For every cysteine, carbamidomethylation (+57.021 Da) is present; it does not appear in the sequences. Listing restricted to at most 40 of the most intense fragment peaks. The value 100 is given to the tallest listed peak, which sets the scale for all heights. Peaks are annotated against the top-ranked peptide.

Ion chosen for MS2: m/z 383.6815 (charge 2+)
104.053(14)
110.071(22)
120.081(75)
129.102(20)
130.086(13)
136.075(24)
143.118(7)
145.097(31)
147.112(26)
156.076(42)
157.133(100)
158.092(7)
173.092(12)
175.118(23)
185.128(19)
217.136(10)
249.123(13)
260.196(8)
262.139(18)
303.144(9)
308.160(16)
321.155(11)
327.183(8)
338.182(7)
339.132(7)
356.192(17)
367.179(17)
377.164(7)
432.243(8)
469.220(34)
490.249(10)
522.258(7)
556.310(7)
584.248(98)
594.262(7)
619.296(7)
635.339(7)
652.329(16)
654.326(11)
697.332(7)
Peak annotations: none
Proposed sequence: none found
Neutral mass: 765.348 Da

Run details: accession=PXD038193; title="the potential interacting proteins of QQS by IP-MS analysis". This one is from Arabidopsis thaliana. The study looks for proteins that interact with QQS in Arabidopsis anthers at flower stages 12-15. Anthers from plants overexpressing tagged QQS (35S:QQS-Flag or 35S:QQS-GFP) and from wild type were immunoprecipitated with anti-FLAG or anti-GFP and analysed by MS. Wild type serves as the background control for each tag. Conditions of this sample: material: anthers; time: flower stage 12-15; genotype: wild type; extract: anti-FLAG immunoprecipitation. Enzyme used for proteolysis: trypsin. Instrument and fragmentation method: LTQ, HCD.